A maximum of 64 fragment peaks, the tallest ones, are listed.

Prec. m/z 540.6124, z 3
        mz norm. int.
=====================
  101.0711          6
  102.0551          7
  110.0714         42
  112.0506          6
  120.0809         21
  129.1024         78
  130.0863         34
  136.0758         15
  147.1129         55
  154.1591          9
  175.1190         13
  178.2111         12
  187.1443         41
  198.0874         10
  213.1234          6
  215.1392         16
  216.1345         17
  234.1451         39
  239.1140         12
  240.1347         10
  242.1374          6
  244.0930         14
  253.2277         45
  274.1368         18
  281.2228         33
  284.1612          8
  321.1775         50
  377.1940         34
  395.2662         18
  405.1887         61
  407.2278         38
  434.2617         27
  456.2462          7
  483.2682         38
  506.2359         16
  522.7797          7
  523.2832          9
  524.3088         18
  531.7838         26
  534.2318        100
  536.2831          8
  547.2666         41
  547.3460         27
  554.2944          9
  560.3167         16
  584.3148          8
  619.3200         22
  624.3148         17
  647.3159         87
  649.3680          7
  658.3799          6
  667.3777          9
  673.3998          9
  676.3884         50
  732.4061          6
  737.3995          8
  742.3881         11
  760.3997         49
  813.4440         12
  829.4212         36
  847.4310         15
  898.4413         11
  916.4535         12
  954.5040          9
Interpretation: unassigned

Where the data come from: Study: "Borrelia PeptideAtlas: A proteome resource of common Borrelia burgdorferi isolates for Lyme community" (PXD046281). The sample material stems from Borreliella burgdorferi. Recorded for this sample: run type: fraction series; strain: B31-5A4; extract: total proteome, high pH reversed-phase fractionation; fraction: fraction 1.